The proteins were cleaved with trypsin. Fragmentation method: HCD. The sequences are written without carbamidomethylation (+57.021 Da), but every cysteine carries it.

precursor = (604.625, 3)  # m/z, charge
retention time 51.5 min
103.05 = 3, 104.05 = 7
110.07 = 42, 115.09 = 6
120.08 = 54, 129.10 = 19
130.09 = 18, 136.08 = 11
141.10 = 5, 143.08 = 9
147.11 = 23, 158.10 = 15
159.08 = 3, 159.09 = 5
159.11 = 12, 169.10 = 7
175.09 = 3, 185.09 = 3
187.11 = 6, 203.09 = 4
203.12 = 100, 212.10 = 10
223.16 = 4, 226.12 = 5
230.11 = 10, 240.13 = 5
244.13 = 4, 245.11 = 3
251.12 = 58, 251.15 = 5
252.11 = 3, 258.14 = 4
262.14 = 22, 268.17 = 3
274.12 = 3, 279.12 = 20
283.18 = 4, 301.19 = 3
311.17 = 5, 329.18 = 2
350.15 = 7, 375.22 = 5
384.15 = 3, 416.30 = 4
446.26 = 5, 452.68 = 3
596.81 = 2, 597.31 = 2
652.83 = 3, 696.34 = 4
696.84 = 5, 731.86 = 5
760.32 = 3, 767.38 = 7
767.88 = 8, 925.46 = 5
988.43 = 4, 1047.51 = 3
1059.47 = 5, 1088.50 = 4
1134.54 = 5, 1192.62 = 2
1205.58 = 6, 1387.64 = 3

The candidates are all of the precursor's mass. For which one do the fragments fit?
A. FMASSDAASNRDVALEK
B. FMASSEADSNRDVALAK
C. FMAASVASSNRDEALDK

C fits best. Per candidate, the matched b and y ions number 5 for A, 5 for B and 13 for C.

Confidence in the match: near certain
Peak annotations: immonium M (104.05), internal AA-CO (115.09), immonium F (120.08), y1-H2O (129.10), y1-NH3 (130.09), internal AA (143.08), y1 (147.11), internal AS (159.08), internal SV-CO (159.11), internal SV-H2O (169.10), internal MA-CO (175.09), internal SV (187.11), internal MA (203.09), internal AAS-H2O (212.10), internal AAS (230.11), internal ASV-H2O (240.13), y2-H2O (244.13), y2-NH3 (245.11), a2 (251.12), internal ASV (258.14), y2 (262.14), internal MAA (274.12), b2 (279.12), internal AASV (329.18), b3 (350.15), y3 (375.22), y4 (446.26), y12^2 (652.83), y13^2 (696.34), y13^2+i (696.84), y14^2 (731.86), y15^2 (767.38), y15^2+i (767.88), y9 (1047.51), y10 (1134.54), y11 (1205.58)